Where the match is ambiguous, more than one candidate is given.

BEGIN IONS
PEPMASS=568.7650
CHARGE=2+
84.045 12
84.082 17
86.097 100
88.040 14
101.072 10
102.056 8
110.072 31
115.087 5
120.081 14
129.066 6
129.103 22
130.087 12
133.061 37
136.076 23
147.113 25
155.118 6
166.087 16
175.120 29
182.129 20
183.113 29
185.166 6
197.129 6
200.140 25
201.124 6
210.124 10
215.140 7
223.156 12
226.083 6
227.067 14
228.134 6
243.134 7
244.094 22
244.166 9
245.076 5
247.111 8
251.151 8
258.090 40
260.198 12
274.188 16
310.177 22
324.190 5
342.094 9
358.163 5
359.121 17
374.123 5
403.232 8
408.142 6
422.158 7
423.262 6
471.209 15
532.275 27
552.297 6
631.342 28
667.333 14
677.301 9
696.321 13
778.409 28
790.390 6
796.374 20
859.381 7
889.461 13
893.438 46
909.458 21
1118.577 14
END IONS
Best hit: DQDFVEEVR
Estimated confidence: confident, 99%
Modified residues: none
Mass error: +0.8 ppm
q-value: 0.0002
Source protein: Phthiocerol synthesis polyketide synthase type I PpsC (ppsC1, A0ABY3Z7M3)
Residues: 193-201
Species: Streptomyces rimosus
Measured neutral mass: 1135.515 Da
Order not shown by the fragments: D1-Q2
Annotation: Imm-E-H2O 84.045; a1 88.040; Imm-Q 101.072; Imm-E 102.056; Imm-F 120.081; y1 175.120; b2-H2O 226.083; b2-NH3 227.067; b2 244.094; y2 274.188; b3-NH3 342.094; internal VEE 358.163; b3 359.121; y3 403.232; y4 532.275; y5 631.342; y6 778.409; y7 893.438

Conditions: The sample originates from Streptomyces rimosus subsp. rimosus. Sample conditions: material: cells. The enzyme used for digestion was trypsin. Measurements were performed with Q Exactive HF as the instrument. Fragment peaks have been charge-reduced to 1+ wherever their charge could be determined.